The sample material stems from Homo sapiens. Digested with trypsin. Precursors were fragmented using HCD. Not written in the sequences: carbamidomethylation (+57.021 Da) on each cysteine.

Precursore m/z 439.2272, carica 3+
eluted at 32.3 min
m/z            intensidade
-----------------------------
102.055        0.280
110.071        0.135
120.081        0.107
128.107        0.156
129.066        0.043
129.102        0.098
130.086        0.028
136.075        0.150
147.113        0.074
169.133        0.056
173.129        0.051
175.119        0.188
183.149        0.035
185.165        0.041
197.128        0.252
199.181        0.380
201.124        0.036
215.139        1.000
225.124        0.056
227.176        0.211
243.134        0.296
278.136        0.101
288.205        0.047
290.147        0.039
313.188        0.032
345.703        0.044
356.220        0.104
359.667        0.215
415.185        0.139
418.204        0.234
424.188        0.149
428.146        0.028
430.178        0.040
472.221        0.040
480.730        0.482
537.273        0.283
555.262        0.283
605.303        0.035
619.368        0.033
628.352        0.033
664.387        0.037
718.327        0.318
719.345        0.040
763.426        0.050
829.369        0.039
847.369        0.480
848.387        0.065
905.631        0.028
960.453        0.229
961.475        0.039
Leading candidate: [Acetyl]-SIILEYHQDR
Estimated confidence: 99%
Next best: n/a
PTMs: acetylation on the N-terminus
Elemental formula: C58H90N16O19
Theoretical neutral mass: 1314.6568 Da
Precursor mass error: +2.2 ppm
Bonds covered: 8 of 9
From protein: Mucin-5AC (MUC5AC, P98088)
Organism: Homo sapiens
Annotation: 175.12: y1, 290.15: y2, 418.20: y3, 555.26: y4, 278.14: y4++, 718.33: y5, 359.67: y5++, 847.37: y6, 424.19: y6++, 960.45: y7, 480.73: y7++, 537.27: y8++, 243.13: b2, 356.22: b3, 415.19: y6-H2O++, 472.22: y7-NH3++, 225.12: b2-H2O, 102.06: a1, 215.14: a2, 199.18: II-CO internal, 227.18: II internal, 110.07: imm(H), 136.08: imm(Y)